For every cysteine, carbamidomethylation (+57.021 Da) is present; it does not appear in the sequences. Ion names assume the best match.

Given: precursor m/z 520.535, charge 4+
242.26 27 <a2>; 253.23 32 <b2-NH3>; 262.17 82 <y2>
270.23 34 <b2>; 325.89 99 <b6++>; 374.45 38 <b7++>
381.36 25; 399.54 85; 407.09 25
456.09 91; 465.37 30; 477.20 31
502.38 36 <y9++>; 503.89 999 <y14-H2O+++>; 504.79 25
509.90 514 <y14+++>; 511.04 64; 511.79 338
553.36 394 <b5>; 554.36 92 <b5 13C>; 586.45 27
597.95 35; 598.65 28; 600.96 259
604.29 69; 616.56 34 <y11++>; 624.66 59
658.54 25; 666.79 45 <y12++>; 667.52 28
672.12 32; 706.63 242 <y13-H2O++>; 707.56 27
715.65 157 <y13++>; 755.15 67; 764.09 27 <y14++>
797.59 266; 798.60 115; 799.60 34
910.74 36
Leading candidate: LRPGEPPTVENAKSLLDSR
Probability: 90%
Runners-up: -
Calculated mass: 2078.1120 Da
Matched intensity: 61%
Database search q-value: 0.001
Organism: Bacillus subtilis
Precursor neutral mass: 2078.111 Da
Order not fixed by the main ion series: L1-R2, P3-E5, V9-E10, N11-D17, S18-R19

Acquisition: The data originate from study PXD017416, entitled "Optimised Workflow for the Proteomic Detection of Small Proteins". The analysed material came from Bacillus subtilis subsp. subtilis str. 168. Conditions of this sample: strain: 168 trp+; material: cells (intracellular proteins); extract: Arg-C digest; method: LTQ Orbitrap Elite, CID. Fragmentation by CID. Fragment tolerance: 0.5 m/z.